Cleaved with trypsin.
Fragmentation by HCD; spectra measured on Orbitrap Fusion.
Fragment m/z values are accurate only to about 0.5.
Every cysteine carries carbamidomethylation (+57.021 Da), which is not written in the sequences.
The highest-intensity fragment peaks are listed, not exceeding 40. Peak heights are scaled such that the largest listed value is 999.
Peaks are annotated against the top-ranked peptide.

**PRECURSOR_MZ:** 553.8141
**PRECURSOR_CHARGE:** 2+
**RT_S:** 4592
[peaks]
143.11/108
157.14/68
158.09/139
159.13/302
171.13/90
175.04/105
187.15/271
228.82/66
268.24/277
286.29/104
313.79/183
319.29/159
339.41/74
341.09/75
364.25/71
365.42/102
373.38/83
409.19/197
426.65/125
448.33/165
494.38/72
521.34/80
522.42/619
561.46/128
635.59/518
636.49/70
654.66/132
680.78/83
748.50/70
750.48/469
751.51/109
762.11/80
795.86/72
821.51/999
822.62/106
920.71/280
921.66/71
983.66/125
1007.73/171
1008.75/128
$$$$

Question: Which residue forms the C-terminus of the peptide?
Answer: That is arginine (R).

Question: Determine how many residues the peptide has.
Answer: 10 residues long.

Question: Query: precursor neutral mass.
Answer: The calculation (m/z − 1.00728) × 2 returns 1105.614 Da.

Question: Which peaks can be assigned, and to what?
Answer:
157.14 → y1-H2O
158.09 → y1-NH3
159.13 → a2
175.04 → y1
187.15 → b2
268.24 → b3-H2O
286.29 → b3
339.41 → b4-H2O
409.19 → y3
522.42 → y4
635.59 → y5
636.49 → y5+i
750.48 → y6
821.51 → y7
822.62 → y7+i
920.71 → y8
921.66 → y8+i
1007.73 → y9
1008.75 → y9+i

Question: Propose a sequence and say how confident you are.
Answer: VSVADLIAYR 0.99

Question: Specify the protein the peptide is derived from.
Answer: 3,4-dihydroxy-2-butanone 4-phosphate synthase (ribAB, A0A2N9APT2), residues 211 to 220 (shared; other genes: 1).

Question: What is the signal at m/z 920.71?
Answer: What appears at m/z 920.71 is y8, namely the last 8 residues (VADLIAYR), charge 1+.

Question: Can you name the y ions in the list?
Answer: y1, y3, y4, y5, y6, y7, y8 and y9.

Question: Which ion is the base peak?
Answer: It is y7 at m/z 821.51: the last 7 residues (ADLIAYR), charge 1+.